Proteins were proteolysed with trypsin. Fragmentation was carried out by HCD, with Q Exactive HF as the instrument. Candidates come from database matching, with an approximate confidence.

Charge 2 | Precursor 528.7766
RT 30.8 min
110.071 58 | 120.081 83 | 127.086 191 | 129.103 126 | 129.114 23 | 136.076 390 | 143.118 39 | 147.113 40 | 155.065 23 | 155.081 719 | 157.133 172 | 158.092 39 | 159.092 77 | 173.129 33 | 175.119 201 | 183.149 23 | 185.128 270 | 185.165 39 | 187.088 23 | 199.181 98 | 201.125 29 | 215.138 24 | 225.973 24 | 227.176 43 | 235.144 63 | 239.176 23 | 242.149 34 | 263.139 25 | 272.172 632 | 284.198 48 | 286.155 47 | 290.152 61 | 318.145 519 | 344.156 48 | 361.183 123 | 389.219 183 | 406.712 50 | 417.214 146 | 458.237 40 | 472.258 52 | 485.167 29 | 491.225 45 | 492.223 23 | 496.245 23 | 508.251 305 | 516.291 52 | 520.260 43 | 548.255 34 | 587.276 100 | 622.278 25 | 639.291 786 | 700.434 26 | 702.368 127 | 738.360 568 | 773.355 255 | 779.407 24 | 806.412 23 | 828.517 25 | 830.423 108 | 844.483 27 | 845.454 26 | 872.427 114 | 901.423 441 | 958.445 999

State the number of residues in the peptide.
9 residues long.

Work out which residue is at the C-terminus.
Arginine [R].

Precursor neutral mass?
It comes to 1055.539 Da, via (m/z − 1.00728) × 2.

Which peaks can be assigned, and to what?
129.11 -> imm(R), 157.13 -> a2, 158.09 -> y1-NH3, 159.09 -> imm(W), 175.12 -> y1, 185.13 -> b2, 272.17 -> y2, 284.20 -> b3, 458.24 -> y4, 520.26 -> precursor-NH3++, 587.28 -> y5, 773.36 -> y6, 872.43 -> y7

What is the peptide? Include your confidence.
{"ALVWEADPR": "99%"}

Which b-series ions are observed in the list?
b2 and b3.

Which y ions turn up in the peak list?
y1, y2, y4, y5, y6 and y7.

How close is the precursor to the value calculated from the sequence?
The theoretical value, m/z 528.7773, yields a relative error of -1.3 ppm.